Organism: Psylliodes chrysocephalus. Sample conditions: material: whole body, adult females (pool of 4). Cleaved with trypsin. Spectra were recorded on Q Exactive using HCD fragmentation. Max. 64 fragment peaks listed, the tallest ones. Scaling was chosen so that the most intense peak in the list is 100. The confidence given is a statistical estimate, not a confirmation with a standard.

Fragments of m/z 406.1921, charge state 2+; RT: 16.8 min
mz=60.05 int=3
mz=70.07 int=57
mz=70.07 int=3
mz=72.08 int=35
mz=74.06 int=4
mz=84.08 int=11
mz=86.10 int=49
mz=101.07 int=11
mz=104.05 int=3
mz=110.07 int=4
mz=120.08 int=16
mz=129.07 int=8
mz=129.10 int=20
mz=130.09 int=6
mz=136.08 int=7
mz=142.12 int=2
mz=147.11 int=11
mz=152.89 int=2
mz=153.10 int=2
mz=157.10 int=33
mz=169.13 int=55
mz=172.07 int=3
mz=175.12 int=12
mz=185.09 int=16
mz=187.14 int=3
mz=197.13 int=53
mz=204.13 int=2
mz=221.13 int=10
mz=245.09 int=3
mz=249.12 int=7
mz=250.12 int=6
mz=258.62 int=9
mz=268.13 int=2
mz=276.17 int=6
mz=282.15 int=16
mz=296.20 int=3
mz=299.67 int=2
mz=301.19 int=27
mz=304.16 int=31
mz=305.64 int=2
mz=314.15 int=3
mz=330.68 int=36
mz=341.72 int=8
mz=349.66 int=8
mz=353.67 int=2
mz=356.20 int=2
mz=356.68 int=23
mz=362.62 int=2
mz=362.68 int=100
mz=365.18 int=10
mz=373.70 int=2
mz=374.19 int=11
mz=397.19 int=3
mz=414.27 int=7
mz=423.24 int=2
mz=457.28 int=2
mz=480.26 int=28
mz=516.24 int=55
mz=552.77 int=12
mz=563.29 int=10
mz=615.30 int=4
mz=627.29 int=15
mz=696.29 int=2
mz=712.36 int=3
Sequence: SPM[Oxidation]GFTR 0.99
Modifications: oxidation on M3
Calculated mass: 810.3694 Da
Matched intensity: 42%
Backbone bonds with an ion: 6 of 6
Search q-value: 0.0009
Protein: Uncharacterized protein (PSYICH_LOCUS1754, A0A9P0CJC7)
Residues: 60-66
Species: Psylliodes chrysocephalus
Residues whose order the peaks leave open: none
Identified fragments:
a1+ 60.05
imm(P) 70.07
imm(T) 74.06
imm(M) 104.05
imm(F) 120.08
a2+ 157.10
y1+ 175.12
b2+ 185.09
b3-CH4SO+ 268.13
y2+ 276.17
y5-CH4SO++ 282.15
y5-NH3++ 305.64
y5++ 314.15
y6-CH4SO++ 330.68
y6-H2O++ 353.67
y6++ 362.68
prec-CH4SO++ 374.19
prec-H2O++ 397.19
y3+ 423.24
y4+ 480.26
y5-CH4SO+ 563.29
y5+ 627.29